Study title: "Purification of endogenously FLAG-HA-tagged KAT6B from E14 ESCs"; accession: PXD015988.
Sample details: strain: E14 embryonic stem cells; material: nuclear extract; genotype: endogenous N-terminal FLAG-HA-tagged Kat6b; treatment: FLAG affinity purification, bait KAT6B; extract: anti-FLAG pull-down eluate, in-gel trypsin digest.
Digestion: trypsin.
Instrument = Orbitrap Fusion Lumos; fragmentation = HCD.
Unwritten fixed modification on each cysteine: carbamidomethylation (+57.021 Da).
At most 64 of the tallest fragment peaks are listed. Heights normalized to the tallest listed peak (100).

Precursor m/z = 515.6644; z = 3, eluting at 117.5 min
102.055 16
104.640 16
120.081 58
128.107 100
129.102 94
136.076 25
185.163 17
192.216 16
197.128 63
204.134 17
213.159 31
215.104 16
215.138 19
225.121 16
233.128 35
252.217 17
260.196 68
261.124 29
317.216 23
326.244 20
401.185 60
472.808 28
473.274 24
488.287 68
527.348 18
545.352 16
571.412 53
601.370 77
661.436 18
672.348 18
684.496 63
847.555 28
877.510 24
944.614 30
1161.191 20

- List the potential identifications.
  KYPVLPYLVLVLK [99%]

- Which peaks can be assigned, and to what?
  129.102: y1-H2O+, 136.076: imm Y, 260.196: y2+, 326.244: internal LVL, 472.808: y8++, 473.274: internal YPVL, 488.287: b4+, 571.412: y5+, 601.370: b5+, 684.496: y6+, 847.555: y7+, 944.614: y8+